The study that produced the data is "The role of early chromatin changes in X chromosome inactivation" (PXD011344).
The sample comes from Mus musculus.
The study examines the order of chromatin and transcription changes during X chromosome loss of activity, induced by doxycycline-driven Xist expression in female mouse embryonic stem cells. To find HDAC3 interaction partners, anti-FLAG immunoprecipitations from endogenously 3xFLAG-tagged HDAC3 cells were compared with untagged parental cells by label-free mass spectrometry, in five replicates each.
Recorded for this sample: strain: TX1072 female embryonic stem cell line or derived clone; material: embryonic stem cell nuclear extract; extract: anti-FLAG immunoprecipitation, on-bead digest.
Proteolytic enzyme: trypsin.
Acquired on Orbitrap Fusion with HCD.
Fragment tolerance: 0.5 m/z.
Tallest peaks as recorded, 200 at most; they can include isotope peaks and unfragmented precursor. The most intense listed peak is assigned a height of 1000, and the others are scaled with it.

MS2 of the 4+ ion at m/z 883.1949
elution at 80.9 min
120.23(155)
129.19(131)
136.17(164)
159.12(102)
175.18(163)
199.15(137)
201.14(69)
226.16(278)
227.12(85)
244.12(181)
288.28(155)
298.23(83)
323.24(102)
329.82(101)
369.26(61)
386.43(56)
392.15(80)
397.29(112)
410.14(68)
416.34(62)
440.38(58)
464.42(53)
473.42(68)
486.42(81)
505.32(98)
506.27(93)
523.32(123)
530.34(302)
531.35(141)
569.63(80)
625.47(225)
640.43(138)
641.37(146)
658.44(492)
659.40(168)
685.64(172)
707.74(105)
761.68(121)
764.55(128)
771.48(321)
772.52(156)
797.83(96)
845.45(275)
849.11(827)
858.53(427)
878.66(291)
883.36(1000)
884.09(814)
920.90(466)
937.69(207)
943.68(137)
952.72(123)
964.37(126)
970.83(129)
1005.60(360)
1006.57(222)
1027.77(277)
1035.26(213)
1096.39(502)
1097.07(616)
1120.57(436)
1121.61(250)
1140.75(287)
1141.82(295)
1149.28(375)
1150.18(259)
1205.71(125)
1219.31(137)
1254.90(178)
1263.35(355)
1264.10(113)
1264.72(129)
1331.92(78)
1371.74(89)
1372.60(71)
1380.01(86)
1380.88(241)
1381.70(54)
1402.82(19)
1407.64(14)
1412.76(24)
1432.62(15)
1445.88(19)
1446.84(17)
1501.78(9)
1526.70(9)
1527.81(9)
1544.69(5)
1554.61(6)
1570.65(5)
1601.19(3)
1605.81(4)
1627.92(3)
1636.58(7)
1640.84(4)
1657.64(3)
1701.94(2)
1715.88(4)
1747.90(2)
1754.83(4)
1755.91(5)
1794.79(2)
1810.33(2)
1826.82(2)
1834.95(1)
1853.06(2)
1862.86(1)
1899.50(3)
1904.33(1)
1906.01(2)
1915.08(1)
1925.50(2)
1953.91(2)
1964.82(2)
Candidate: ENPSLVMPPKPADRTAEWYNIDFSLQNQLR
Probability correct: 99%
Elemental formula: C157H241N43O48S; Precursor mass error: +1.3 ppm; Intensity explained: 53%; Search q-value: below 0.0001; Precursor neutral mass: 3528.750 Da
Peak assignments: y1 at 175.18, y2 at 288.28, y3 at 416.34, y4 at 530.34, y5 at 658.44, y5^2 at 329.82, y6 at 771.48, y7 at 858.53, y8 at 1005.60, y9 at 1120.57, y13^2 at 849.11, y20^2 at 1219.31, y22^2 at 1331.92, y24^2 at 1445.88, y24^3 at 964.37, y26^3 at 1035.26, y28^3 at 1096.39, b2 at 244.12, b20^2 at 1149.28, b21^2 at 1205.71, b22^2 at 1263.35, y5-17 at 641.37, b2-18 at 226.16, b3-18 at 323.24, b4-18 at 410.14, b5-18 at 523.32, b6 or y5-18 at 640.43, y23^3 or b24^3 at 920.90, b24^2 or y23^2 at 1380.01, parent-18^4 at 878.66, immonium F at 120.23, immonium Y at 136.17, immonium W at 159.12, y4 isotope at 531.35, y5 isotope at 659.40, y6 isotope at 772.52, y8 isotope at 1006.57, y9 isotope at 1121.61